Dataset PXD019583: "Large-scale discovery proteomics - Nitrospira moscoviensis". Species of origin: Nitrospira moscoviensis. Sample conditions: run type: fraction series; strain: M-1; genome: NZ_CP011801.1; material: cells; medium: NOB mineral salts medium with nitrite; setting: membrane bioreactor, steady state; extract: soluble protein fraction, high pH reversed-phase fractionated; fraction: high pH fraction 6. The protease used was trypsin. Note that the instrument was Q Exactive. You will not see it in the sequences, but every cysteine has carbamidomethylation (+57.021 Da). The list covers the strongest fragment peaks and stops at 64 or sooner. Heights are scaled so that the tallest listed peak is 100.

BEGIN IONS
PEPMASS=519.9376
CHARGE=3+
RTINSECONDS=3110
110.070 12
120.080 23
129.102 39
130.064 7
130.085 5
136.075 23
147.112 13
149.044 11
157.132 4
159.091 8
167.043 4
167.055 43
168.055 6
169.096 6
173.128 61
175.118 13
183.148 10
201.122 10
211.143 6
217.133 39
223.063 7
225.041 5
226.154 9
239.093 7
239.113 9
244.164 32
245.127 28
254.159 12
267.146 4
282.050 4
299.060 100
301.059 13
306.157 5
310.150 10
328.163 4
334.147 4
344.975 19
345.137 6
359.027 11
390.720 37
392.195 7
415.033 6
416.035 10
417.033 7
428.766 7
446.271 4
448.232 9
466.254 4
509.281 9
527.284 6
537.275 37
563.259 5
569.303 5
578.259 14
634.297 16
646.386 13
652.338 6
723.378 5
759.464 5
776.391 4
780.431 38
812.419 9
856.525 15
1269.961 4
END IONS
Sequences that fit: {"TVPFFADPRPGEPK": "90%"}
Modifications: none; Elemental formula: C73H108N18O20; Theoretical neutral mass: 1556.7987 Da; Explained intensity: 37%; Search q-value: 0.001; Observed mass: 1556.791 Da
Fragment annotation: 147.11 -> y1 | 244.16 -> y2 | 527.28 -> y5 | 780.43 -> y7 | 390.72 -> y7(2+) | 448.23 -> y8(2+) | 201.12 -> b2 | 129.10 -> y1-H2O | 130.09 -> y1-NH3 | 226.15 -> y2-H2O | 173.13 -> a2 | 392.20 -> int PFF | 537.28 -> int PRPGE | 578.26 -> int PFFAD | 120.08 -> F immonium